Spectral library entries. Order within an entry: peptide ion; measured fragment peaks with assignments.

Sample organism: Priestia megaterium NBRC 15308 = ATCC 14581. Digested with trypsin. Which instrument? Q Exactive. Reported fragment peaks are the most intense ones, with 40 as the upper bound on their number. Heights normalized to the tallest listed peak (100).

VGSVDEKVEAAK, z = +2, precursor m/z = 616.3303
(86.097 16)
(129.102 100) <a2>
(130.086 56) <y1-NH3>
(141.102 16)
(145.061 12) <int(GS)>
(147.113 57) <y1>
(157.097 49) <b2>
(159.113 47) <int(SV-CO)>
(169.097 6) <int(SV-H2O)>
(187.108 14) <int(SV)>
(198.123 12)
(199.107 9)
(200.139 7) <y2-H2O>
(218.150 18) <y2>
(222.123 8)
(226.118 55) <b3-H2O>
(240.134 8)
(244.129 35) <b3>
(245.076 7) <int(DE)>
(284.119 6)
(289.187 22) <y3>
(297.192 16)
(300.154 9) <int(VEA)>
(302.133 5) <int(SVD)>
(355.162 6)
(378.715 9) <y7-H2O^2>
(386.695 6)
(400.215 8) <y4-H2O>
(418.228 15) <y4>
(445.237 9) <y8^2>
(494.769 10) <y9^2>
(517.298 31) <y5>
(538.286 5) <y10^2>
(539.276 7)
(601.282 6)
(645.393 5) <y6>
(774.430 15) <y7>
(889.453 23)
(894.593 7)
(1132.584 29) <y11>
Conf.: 0.99